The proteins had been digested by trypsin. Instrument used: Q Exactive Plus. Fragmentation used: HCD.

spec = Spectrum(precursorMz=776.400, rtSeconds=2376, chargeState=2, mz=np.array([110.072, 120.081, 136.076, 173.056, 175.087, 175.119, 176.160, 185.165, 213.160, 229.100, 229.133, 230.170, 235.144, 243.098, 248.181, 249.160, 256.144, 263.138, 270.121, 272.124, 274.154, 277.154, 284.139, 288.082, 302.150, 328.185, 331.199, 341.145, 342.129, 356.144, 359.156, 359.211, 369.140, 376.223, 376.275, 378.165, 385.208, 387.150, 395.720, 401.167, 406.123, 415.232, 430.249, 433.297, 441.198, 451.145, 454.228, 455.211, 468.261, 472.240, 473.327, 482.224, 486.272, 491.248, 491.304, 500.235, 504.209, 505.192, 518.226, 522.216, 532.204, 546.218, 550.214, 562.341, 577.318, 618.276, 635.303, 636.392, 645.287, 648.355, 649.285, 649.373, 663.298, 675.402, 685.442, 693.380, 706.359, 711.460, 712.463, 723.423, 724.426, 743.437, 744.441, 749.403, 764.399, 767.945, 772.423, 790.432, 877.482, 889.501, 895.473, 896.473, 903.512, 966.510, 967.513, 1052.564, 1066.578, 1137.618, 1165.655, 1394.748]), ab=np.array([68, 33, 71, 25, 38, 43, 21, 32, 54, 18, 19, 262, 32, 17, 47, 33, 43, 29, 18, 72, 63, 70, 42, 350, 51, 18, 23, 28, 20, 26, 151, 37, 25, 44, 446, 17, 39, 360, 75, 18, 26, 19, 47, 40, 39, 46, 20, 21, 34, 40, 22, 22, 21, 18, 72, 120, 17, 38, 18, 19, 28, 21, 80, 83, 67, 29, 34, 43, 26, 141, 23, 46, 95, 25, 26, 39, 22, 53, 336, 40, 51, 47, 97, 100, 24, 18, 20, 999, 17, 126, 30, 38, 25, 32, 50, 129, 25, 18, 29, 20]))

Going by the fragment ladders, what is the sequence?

For precursor m/z 776.400 and charge 2+: neutral mass 1550.785 Da.

y ladder as read from the C-terminus, with water plus a proton (19.018) as the base:
y1 376.275: +357.257 = K(+229.16)
y2 491.304: +115.029 = D
y3 562.341: +71.037 = A
y4 693.380: +131.039 = M
y5 790.432: +97.052 = P
y6 889.501: +99.069 = V
y7 1052.564: +163.063 = Y
y8 1165.655: +113.091 = L/I
Taking the last y ion from MH+ leaves 386.14 = an unassigned stretch

b series, N-terminal end first, starting from the mass of a proton (1.007):
b2 173.056: +172.049 = maybe D + G; order not shown
b3 288.082: +115.026 = D
b4 387.150: +99.068 = V
b5 500.235: +113.085 = L/I
b6 663.298: +163.063 = Y

Partial sequence: <172.049>DVLYVPMADK[TMT6plex]. L = Leu or Ile.

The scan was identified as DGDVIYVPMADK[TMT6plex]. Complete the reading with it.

DG weighs 172.048, for the gap of 172.049.
Whole peptide: calculated 1550.785 Da, measured 1550.785.

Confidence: very strong
What each peak is:
imm(Y): 136.076
b2: 173.056
internal VI-28: 185.165
internal VI: 213.160
internal PM: 229.100
intact tag: 230.170
internal YV-28: 235.144
internal IY-28: 249.160
internal YV: 263.138
internal GDV: 272.124
internal IY: 277.154
b3: 288.082
internal DVI: 328.185
a4: 359.156
b4-18: 369.140
internal VIY: 376.223
y1: 376.275
internal GDVI: 385.208
b4: 387.150
a5: 472.240
b5-18: 482.224
internal DVIY: 491.248
y2: 491.304
b5: 500.235
y3: 562.341
a6: 635.303
b6-18: 645.287
b6: 663.298
y4: 693.380
y5-18: 772.423
y5: 790.432
y6: 889.501
y7: 1052.564
y8: 1165.655